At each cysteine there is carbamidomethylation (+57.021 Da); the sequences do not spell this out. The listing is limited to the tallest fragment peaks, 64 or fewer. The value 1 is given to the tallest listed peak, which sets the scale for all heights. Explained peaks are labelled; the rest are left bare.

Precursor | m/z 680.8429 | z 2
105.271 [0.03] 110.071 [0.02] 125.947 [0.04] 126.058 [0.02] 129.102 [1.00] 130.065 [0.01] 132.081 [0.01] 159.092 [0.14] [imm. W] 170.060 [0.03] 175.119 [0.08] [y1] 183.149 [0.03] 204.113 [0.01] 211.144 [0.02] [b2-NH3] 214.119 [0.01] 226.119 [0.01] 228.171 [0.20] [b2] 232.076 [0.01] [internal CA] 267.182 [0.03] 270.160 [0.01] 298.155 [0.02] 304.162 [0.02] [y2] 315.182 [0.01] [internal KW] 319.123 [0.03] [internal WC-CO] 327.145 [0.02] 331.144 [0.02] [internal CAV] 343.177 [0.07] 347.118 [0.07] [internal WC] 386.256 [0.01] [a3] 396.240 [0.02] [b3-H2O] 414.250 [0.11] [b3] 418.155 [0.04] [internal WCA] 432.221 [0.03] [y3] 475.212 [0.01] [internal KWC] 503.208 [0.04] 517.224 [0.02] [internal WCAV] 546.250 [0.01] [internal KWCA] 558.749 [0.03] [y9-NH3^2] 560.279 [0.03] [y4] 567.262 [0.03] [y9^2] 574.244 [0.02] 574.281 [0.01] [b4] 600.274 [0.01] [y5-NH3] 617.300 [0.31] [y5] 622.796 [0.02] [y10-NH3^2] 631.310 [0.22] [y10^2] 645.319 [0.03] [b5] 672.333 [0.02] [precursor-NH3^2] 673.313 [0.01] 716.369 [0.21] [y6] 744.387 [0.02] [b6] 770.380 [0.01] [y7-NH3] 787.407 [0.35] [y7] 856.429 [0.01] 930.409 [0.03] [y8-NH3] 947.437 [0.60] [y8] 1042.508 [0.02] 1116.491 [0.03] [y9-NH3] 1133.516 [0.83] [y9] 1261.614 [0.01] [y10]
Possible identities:
  VKWCAVGQQER | 99%
PTMs: only the fixed ones
Precursor mass error: -0.4 ppm
Matched intensity: 71%
Bonds covered: 10 of 10
Protein match: Inhibitor of carbonic anhydrase (Inhca, Q9DBD0)
Measured neutral mass: 1359.671 Da
Order not fixed by the main ion series: none

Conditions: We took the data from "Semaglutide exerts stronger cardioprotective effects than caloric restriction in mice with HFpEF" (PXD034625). Source species: Mus musculus. Experimental condition: material: blood plasma. Enzyme: trypsin. MS2 fragmentation method: HCD.